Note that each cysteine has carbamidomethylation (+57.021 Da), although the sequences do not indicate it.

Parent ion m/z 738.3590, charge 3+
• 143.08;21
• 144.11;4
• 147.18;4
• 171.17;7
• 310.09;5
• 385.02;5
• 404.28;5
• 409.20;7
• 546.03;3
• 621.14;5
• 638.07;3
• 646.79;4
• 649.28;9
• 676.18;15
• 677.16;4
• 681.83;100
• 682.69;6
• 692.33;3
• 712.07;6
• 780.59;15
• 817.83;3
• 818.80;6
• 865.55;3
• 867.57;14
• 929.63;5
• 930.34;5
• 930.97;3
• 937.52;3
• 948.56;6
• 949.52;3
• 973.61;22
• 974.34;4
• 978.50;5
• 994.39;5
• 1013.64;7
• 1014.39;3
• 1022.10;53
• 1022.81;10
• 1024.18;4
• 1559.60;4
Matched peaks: y1 at 147.18; y2 at 310.09; y3 at 409.20; y7 at 937.52; y8 at 994.39; y11(2+) at 676.18; y12(2+) at 712.07; y13 at 1559.60; y13(2+) at 780.59; y15(2+) at 865.55; y16(2+) at 930.34; y17(2+) at 973.61; y17(3+) at 649.28; y18(2+) at 1022.10; y18(3+) at 681.83; b2 at 171.17; b11(2+) at 546.03; y5-NH3 at 692.33; a2 at 143.08
Peptide: AVPSEAVHADLEGNNHYVYK [very high]
Chemical formula: C98H145N27O32; Mass error: +0.1 ppm; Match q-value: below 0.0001; Protein: Efflux transporter, RND family, MFP subunit (HMPREF0389_01562, D6GTX2); Protein positions: 362-381; Measured neutral mass: 2212.055 Da; Residues the ladder does not order: A1-V2, A6-V7, D10-L11, N14-Y17

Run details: Sample organism: Filifactor alocis. Recorded for this sample: material: cells; medium: fastidious anaerobe agar; time: 3 days; extract: tryptic digest (PreOmics iST). The peptides result from digestion with trypsin. MS2 spectra: HCD, acquired on Orbitrap Fusion. Low-resolution MS/MS; allow 0.5 m/z on fragment masses.